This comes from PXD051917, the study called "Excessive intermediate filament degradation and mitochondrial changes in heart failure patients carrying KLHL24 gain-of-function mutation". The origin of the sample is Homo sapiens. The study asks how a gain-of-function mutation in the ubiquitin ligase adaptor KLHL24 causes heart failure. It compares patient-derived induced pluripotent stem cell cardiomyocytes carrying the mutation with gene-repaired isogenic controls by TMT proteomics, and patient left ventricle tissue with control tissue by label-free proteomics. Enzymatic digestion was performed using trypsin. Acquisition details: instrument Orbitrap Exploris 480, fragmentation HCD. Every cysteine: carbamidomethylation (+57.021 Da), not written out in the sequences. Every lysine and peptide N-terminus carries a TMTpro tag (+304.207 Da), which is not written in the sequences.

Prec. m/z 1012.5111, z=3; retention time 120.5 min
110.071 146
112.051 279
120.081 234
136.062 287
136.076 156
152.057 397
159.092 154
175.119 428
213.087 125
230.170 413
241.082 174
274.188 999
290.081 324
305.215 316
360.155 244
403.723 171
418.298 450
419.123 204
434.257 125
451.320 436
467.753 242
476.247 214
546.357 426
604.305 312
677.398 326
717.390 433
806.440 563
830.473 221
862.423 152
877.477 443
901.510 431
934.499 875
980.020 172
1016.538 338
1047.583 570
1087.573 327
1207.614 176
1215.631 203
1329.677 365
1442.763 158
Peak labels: 175.119 = y1, 274.188 = y2, 290.081 = internal CE, 305.215 = cleaved tag, 418.298 = b1, 419.123 = internal CEE, 476.247 = y4, 546.357 = b2, 604.305 = y5, 677.398 = b3, 717.390 = y6, 806.440 = b4, 830.473 = y7, 877.477 = b5, 901.510 = y8, 934.499 = b6, 1016.538 = y9, 1047.583 = b7, 1087.573 = y10, 1207.614 = b8, 1215.631 = y11, 1329.677 = y12, 1442.763 = y13
Top candidate: LQMEAGLCEEQLNQADALLQSDVR
Estimated confidence: high
PTMs: only the fixed ones | Theoretical neutral mass: 3034.5024 Da | Precursor mass error: +3.0 ppm | Explained intensity: 70% | Bond coverage: 20 of 23 | Organism: Homo sapiens | Measured neutral mass: 3034.511 Da | Order taken from the database: E9-Q11, S21-D22